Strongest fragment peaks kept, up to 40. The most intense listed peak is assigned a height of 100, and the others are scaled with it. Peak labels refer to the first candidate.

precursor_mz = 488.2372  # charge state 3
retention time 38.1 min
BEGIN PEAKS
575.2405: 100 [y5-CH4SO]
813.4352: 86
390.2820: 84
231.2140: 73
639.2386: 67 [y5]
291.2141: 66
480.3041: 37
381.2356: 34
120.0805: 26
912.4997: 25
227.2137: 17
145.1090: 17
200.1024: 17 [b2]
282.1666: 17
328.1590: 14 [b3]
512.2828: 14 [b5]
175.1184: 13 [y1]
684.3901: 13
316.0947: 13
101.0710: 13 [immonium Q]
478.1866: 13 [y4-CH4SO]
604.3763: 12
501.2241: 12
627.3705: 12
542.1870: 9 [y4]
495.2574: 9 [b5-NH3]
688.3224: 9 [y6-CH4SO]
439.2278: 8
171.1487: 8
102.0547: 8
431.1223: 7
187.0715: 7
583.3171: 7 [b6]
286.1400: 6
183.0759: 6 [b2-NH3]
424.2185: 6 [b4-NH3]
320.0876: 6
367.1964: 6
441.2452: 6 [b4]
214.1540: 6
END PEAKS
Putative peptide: AQQLAAQLPAM(ox)C(mmts)R
Match confidence: very high
Formula: C59H103N19O18S3
Theoretical neutral mass: 1461.6891 Da
Intensity explained: 33%
Backbone bonds with an ion: 8 of 12
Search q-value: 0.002

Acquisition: Species in the dataset: Triticum aestivum and Triticum turgidum subsp. durum. Recorded for this sample: material: wholemeal flour (grain); extract: total extractable protein (50% 1-propanol, Tris-HCl, DTT), tryptic peptides; itraq mix: control cultivar (114, 116) and ATI-silenced line (115, 117). Enzyme: trypsin. Recorded on Q Exactive HF.